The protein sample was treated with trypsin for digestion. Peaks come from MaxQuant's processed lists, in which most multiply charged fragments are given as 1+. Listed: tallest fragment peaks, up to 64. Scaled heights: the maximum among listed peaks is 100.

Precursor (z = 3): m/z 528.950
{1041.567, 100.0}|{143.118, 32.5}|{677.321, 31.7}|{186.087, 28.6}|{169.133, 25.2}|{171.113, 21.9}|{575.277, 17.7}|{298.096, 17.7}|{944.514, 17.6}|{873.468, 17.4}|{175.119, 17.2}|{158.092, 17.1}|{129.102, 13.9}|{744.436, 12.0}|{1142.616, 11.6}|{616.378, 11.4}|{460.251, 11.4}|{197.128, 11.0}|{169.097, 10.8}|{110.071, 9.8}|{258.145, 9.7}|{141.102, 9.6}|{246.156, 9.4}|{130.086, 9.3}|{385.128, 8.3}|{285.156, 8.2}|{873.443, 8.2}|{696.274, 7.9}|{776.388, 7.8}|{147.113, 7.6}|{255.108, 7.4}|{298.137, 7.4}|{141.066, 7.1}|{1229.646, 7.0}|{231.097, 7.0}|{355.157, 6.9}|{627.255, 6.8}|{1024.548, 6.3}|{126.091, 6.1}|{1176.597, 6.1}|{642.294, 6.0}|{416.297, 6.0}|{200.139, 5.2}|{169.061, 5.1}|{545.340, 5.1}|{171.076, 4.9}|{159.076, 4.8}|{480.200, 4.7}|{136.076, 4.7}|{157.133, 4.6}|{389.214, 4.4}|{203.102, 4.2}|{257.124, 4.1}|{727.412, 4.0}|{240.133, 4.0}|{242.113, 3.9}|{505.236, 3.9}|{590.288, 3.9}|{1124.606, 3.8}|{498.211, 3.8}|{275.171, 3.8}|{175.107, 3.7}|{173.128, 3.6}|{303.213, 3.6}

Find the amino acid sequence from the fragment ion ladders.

Taking the precursor at m/z 528.950 with its charge of 3+, we get a neutral mass of 1583.828 Da.

From the C-terminus, the y series, with water plus one proton (19.018) as its origin:
y1 175.119: +156.101 = R
y2 303.213: +128.094 = K
y3 416.297: +113.084 = L/I
y4 545.340: +129.043 = E
y5 616.378: +71.038 = A
y6 744.436: +128.058 = Q
y8 944.514: +200.078 = a gap that fits A + E (order open)
y9 1041.567: +97.053 = P
y10 1142.616: +101.049 = T
y11 1229.646: +87.030 = S
Last y ion to whole peptide (MH+): 355.19 = a stretch of undetermined residues

b ions read from the N-terminal end; the starting point is a proton (1.007):
b2 171.113: +170.106 = a gap that fits A + V, or G + L/I (order open)
b3 285.156: +114.043 = N

The complement of y 1229.646 lies 71.04 from b 285.156: A

These steps get as far as <gap 170.106>NASTP<gap 200.078>QAELKR, leaving the gaps open. Read L as L or I.

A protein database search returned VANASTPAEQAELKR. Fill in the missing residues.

170.106 Da is VA, whose residues add up to 170.106.
200.078 Da is AE, whose residues add up to 200.080.
Whole peptide: calculated 1583.827 Da, measured 1583.828.

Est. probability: 99%
What each peak is: {"y9": 1041.567, "a2": 143.118, "int(AN)": 186.087, "b2": 171.113, "y8": 944.514, "y1": 175.119, "y1-NH3": 158.092, "y6": 744.436, "y10": 1142.616, "y5": 616.378, "int(PA)": 169.097, "int(PA-CO)": 141.102, "b3": 285.156, "int(PAE)": 298.137, "int(AS-H2O)": 141.066, "y11": 1229.646, "y9-NH3": 1024.548, "y3": 416.297, "y3-NH3 2+": 200.139, "y4": 545.340, "int(AS)": 159.076, "int(ANA)": 257.124, "y6-NH3": 727.412, "y10-H2O": 1124.606, "y2": 303.213}